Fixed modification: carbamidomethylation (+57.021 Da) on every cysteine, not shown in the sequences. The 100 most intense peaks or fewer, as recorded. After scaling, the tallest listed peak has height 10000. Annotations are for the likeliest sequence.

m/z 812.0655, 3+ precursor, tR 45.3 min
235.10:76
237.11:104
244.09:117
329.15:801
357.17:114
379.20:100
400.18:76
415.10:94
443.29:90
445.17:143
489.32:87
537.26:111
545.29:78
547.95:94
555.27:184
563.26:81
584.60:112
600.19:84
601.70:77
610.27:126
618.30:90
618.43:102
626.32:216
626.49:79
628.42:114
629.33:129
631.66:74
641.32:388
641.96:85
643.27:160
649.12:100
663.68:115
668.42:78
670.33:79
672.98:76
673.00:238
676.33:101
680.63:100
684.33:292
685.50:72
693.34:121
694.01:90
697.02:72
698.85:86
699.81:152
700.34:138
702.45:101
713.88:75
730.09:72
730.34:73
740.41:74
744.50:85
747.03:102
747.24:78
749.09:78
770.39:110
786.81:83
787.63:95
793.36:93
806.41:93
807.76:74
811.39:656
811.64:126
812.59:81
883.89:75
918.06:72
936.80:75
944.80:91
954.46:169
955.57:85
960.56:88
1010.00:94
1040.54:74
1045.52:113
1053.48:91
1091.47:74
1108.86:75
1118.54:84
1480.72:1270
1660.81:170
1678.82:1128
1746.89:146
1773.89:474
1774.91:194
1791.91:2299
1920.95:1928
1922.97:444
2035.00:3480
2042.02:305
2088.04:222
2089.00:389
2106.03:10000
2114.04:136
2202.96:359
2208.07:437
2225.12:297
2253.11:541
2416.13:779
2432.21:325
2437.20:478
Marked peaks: {"329.15": "y2", "400.18": "y3", "643.27": "y5", "954.46": "y8", "684.33": "b12++", "1480.72": "b13", "1678.82": "b15", "1791.91": "b16", "1920.95": "b17", "2035.00": "b18", "2106.03": "b19", "2253.11": "b20", "618.30": "b11-H2O++", "1660.81": "b15-H2O", "1773.89": "b16-H2O", "2042.02": "b19-CH4SO", "2088.04": "b19-H2O", "2089.00": "b19-NH3", "1118.54": "b20-NH3++", "2225.12": "a20", "244.09": "internal EN", "555.27": "internal PTIEN", "626.32": "internal PTIENA"}
Possible identities: {"EIAM[+15.9949]DRLAEAHNLPTIENAFY": 0.90}
Modified residues: oxidation on M4
Theoretical neutral mass: 2433.1635 Da
Precursor error: +4.6 ppm
Share of listed intensity explained: 70%
Observed mass: 2433.175 Da
Stretches of unproven order: E1-N12, P14-T15

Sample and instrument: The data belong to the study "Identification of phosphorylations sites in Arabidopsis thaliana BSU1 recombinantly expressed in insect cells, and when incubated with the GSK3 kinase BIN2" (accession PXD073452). The sample originates from Arabidopsis thaliana. Proteins were proteolysed with chymotrypsin.